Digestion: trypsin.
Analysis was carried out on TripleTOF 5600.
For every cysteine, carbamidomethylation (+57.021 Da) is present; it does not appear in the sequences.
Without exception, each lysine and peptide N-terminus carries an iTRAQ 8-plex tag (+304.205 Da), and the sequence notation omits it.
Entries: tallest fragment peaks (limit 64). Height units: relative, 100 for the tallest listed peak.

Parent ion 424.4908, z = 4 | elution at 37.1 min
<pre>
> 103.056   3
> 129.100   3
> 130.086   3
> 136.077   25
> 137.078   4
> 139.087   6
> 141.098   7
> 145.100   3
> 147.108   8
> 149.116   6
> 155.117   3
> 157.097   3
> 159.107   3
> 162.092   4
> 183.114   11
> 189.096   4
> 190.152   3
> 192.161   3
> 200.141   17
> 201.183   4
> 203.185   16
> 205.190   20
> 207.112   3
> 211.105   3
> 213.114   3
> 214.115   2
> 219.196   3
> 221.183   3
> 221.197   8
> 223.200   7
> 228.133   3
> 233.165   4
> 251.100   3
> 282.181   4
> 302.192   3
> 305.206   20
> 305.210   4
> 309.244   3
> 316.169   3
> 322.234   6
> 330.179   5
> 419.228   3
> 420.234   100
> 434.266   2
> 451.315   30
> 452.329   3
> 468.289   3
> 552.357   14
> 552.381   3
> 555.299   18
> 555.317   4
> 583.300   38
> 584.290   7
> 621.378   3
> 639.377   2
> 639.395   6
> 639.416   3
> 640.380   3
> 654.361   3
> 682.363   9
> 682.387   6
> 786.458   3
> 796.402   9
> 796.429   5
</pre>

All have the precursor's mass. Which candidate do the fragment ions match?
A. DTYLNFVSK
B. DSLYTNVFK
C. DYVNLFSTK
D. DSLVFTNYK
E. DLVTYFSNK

The answer is C, DYVNLFSTK.

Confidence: 0.99
Ions assigned:
451.32  y1
552.36  y2
639.40  y3
786.46  y4
420.23  b1
583.30  b2
682.36  b3
796.40  b4
621.38  y3-H2O
555.30  a2
654.36  a3
214.12  int. VN
228.13  int. NL
136.08  imm Y
305.21  tag ion
137.08  imm Y isotope